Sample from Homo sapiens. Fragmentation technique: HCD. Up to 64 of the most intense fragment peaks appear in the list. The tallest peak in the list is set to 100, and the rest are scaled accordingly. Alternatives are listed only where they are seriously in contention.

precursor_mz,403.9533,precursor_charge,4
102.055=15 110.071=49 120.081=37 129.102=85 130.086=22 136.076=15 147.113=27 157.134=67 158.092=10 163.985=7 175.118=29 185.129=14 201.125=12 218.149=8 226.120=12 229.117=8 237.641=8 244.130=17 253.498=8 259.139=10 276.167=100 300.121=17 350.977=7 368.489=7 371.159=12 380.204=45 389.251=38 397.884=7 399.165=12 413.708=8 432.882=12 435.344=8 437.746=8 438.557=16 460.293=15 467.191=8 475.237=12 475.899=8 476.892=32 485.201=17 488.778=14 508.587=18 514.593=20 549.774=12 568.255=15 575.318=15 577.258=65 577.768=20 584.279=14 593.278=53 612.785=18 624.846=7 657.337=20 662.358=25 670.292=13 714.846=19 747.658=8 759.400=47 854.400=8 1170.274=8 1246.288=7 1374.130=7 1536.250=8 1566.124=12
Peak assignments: 175.12 (y1); 276.17 (y2); 389.25 (y3); 460.29 (y4); 575.32 (y5); 662.36 (y6); 759.40 (y7); 380.20 (y7(2+)); 593.28 (y11(2+)); 657.34 (y12(2+)); 438.56 (y12(3+)); 714.85 (y13(2+)); 476.89 (y13(3+)); 514.59 (y14(3+)); 185.13 (b2); 854.40 (b8); 577.26 (b11(2+)); 612.79 (b12(2+)); 158.09 (y1-NH3); 259.14 (y2-NH3); 584.28 (y11-H2O(2+)); 568.26 (b11-H2O(2+)); 157.13 (a2); 201.13 (int LD-CO); 229.12 (int LD); 244.13 (int DK); 300.12 (int PSD); 371.16 (int PSDA); 110.07 (H immonium)
Proposed sequence: ALDKSDSHPSDALTR - 0.99
PTMs: none
Calculated monoisotopic mass: 1611.7853 Da
Species: Homo sapiens
Residues whose order the peaks leave open: S5-H8